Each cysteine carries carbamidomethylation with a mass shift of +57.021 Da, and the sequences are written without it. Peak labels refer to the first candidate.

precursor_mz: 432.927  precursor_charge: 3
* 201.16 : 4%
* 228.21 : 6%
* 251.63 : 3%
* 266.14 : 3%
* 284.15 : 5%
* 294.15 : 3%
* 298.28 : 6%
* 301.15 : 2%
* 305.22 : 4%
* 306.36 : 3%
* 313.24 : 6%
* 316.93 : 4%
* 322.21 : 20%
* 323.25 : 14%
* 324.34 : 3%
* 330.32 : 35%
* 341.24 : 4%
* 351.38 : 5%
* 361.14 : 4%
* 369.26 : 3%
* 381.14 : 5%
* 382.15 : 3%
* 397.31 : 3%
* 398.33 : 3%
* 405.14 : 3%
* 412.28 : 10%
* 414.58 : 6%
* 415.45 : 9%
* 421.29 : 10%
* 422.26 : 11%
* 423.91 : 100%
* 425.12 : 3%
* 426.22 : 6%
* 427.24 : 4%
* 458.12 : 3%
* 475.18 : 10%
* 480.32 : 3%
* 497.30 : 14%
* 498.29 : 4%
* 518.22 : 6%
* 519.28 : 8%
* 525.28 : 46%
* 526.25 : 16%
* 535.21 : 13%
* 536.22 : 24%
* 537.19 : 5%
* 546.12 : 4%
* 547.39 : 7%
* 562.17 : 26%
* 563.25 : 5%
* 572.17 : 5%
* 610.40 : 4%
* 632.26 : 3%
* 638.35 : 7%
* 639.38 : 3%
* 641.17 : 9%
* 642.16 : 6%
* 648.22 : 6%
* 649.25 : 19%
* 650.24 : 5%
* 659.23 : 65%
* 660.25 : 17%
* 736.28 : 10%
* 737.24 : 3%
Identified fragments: y6 2+ = 330.32; b3 = 341.24; y3 = 361.14; b4 = 412.28; y4 = 475.18; b10 2+ or a5 = 497.30; b5 = 525.28; b5 isotope = 526.25; y10 2+ = 535.21; y5 = 562.17; y5 isotope = 563.25; b6 = 638.35; b6 isotope = 639.38; y6 = 659.23; y6 isotope = 660.25
Rank 1: KVLAIIPSNGER
Est. probability: 0.99
Could also be: none
Mods: none | Monoisotopic mass: 1295.7561 Da | Protein's organism: Bacillus subtilis | Neutral mass: 1295.759 Da | Residues the ladder does not order: K1-V2, G10-R12

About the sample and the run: Taxon: Bacillus subtilis subsp. subtilis NCIB 3610 = ATCC 6051 = DSM 10. Experimental condition: strain: NCIB 3610; material: pellicle biofilm cells; time: 28 h. The protein sample was treated with trypsin for digestion. Fragmentation = HCD. Low-resolution MS/MS; allow 0.5 m/z on fragment masses.